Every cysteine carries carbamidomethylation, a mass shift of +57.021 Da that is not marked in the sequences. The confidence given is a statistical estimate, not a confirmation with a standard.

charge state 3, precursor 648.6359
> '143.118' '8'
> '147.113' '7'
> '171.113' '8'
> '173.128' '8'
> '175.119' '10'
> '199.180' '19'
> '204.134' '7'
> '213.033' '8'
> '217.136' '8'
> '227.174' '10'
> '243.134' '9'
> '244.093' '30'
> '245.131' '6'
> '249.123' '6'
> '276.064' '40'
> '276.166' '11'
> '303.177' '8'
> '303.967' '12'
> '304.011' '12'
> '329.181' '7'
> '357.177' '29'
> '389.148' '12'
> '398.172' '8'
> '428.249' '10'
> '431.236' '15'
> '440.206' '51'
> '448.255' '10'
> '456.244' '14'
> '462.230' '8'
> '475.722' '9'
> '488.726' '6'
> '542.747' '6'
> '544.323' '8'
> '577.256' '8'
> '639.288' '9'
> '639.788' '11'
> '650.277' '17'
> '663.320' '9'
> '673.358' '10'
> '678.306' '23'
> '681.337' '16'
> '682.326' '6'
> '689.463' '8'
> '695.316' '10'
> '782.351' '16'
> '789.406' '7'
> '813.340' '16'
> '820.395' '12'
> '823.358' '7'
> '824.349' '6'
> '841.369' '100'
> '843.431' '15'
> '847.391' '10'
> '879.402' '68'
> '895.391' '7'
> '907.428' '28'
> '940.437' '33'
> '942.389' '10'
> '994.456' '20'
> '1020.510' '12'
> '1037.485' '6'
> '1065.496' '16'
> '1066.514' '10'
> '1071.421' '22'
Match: VASGAHSAPSEAPSCSPFGK - probable, 90%
Mods: only the fixed ones; Molecular formula: C82H126N24O29S; Calculated mass: 1942.8843 Da; Error: +0.8 ppm; Share of listed intensity explained: 27%; Cleavages seen: 9 of 19; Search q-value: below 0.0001; Neutral mass: 1942.886 Da; Order not fixed by the main ion series: V1-A2, S3-A8, P9-E11, C15-S16, P17-F18
Ions assigned: y8 at 879.40, y8(2+) at 440.21, b11 at 994.46, b12 at 1065.50, y7 at 782.35, b8 at 681.34, y6 at 695.32, y4 at 448.26, b8-18 at 663.32, y9(2+) at 475.72, b2 at 171.11, a2 at 143.12, y2 at 204.13, y1 at 147.11, b11-18(2+) at 488.73
Probably co-isolated: CDISM[+15.9949]EIQQR/2 at m/z 648.29, with y1 at 175.12, b2 at 276.06, y2 at 303.18, b3 at 389.15, y3 at 431.24, y4 at 544.32, y6 at 820.40, y7 at 907.43, y8 at 1020.51

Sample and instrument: Sample: Bos taurus. Sample conditions: material: hypothalamic arcuate nucleus. Protease: trypsin. Setup: Q Exactive HF, HCD.